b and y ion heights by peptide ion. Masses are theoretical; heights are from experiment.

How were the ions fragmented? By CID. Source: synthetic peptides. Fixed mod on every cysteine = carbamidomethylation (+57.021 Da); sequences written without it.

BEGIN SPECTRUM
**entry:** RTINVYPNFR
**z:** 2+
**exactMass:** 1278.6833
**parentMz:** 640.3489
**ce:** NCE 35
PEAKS
(258.156,2) b2
(322.187,7) y2
(371.240,5) b3
(374.211,1) b6++
(398.211,1) y6++
(422.737,1) b7++
(436.230,3) y3
(455.233,2) y7++
(479.759,2) b8++
(485.283,11) b4
(511.775,10) y8++
(533.283,45) y4
(553.293,8) b9++
(584.352,39) b5
(696.346,23) y5
(747.415,100) b6
(795.415,15) y6
(844.468,3) b7
(909.458,20) y7
(958.510,31) b8
(1022.542,27) y8
(1105.579,36) b9
(1123.589,48) y9
END SPECTRUM

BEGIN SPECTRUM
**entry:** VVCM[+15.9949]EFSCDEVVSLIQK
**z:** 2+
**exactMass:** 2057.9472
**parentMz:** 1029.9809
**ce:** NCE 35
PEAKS
(359.175,5) b3
(388.255,17) y3
(458.279,3) y8++
(501.340,16) y4
(506.210,5) b4
(588.372,88) y5
(635.253,14) b5
(639.324,3) y11++
(687.440,54) y6
(777.379,2) y13++
(782.321,28) b6
(786.508,31) y7
(850.897,18) y14++
(869.353,6) b7
(915.551,16) y8
(930.912,100) y15++
(980.447,11) y16++
(1144.411,7) b9
(1190.609,31) y10
(1273.453,28) b10
(1277.641,89) y11
(1372.522,47) b11
(1424.709,52) y12
(1471.590,76) b12
(1553.752,19) y13
(1558.622,9) b13
(1671.706,20) b14
(1700.787,10) y14
(1784.790,16) b15
(1860.818,3) y15
(1912.849,6) b16
END SPECTRUM

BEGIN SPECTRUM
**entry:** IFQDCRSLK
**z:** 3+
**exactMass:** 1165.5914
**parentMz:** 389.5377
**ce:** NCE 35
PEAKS
(130.602,1) y2++
(147.113,1) y1
(174.118,1) y3++
(252.169,1) y4++
(261.160,11) b2
(347.229,1) y3
(389.697,1) y6++
(410.692,1) b6++
(453.727,1) y7++
(454.208,100) b7++
(503.330,1) y4
(504.245,11) b4
(510.750,1) b8++
(663.361,1) y5
(664.276,1) b5
(778.388,1) y6
(820.377,1) b6
(907.409,1) b7
END SPECTRUM

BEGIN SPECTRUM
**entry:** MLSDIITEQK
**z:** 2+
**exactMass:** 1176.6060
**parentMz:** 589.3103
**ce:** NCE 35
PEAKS
(245.132,20) b2
(275.171,3) y2
(332.164,3) b3
(366.219,1) y6++
(404.214,7) y3
(423.732,1) y7++
(447.191,7) b4
(467.248,2) y8++
(505.262,29) y4
(523.790,5) y9++
(560.275,20) b5
(618.346,30) y5
(673.359,17) b6
(731.430,10) y6
(774.407,5) b7
(846.457,11) y7
(903.449,5) b8
(933.489,100) y8
(1031.508,5) b9
(1046.573,8) y9
END SPECTRUM

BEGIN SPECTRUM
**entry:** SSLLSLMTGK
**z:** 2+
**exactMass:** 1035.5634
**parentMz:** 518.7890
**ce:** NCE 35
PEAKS
(147.113,1) y1
(175.071,5) b2
(204.134,5) y2
(275.157,1) y5++
(288.155,23) b3
(305.182,19) y3
(375.215,1) y7++
(401.239,32) b4
(431.757,23) y8++
(436.222,23) y4
(475.273,2) y9++
(488.271,11) b5
(549.307,23) y5
(601.356,9) b6
(636.339,100) y6
(732.396,11) b7
(749.423,62) y7
(833.444,5) b8
(862.507,31) y8
(890.465,1) b9
(949.539,1) y9
END SPECTRUM

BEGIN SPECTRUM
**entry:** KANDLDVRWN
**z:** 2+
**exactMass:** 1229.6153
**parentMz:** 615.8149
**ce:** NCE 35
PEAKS
(200.139,2) b2
(314.182,2) b3
(319.140,2) y2
(329.164,1) b6++
(345.172,1) y5++
(401.714,1) y6++
(429.209,20) b4
(456.749,9) b8++
(459.227,2) y7++
(475.241,10) y3
(516.249,1) y8++
(542.293,8) b5
(549.788,8) b9++
(551.767,1) y9++
(574.310,100) y4
(657.320,78) b6
(689.337,24) y5
(756.389,6) b7
(802.421,33) y6
(912.490,5) b8
(917.448,11) y7
(1031.490,19) y8
(1098.569,1) b9
(1102.528,32) y9
END SPECTRUM

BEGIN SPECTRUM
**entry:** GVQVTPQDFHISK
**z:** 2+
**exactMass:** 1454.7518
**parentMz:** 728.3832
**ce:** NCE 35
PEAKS
(234.145,2) y2
(285.156,12) b3
(347.229,2) y3
(384.224,7) b4
(437.725,1) y7++
(484.288,4) y4
(485.272,21) b5
(486.251,5) y8++
(536.775,2) y9++
(555.272,1) b10++
(582.325,1) b6
(586.309,2) y10++
(611.814,1) b11++
(631.356,7) y5
(650.338,16) y11++
(655.330,1) b12++
(699.872,1) y12++
(710.383,13) b7
(746.383,2) y6
(825.410,3) b8
(874.442,2) y7
(971.495,100) y8
(972.479,24) b9
(1072.542,43) y9
(1109.537,4) b10
(1171.611,16) y10
(1222.621,9) b11
(1299.669,1) y11
(1309.654,2) b12
(1398.738,1) y12
END SPECTRUM

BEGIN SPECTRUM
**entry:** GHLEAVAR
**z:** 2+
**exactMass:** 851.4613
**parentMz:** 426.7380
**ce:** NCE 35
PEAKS
(175.119,3) y1
(195.088,55) b2
(219.111,1) b4++
(246.156,5) y2
(273.156,1) y5++
(304.164,2) b6++
(308.172,39) b3
(345.224,9) y3
(398.227,13) y7++
(416.262,18) y4
(437.214,9) b4
(508.251,7) b5
(545.304,59) y5
(607.320,6) b6
(658.388,100) y6
(678.357,4) b7
END SPECTRUM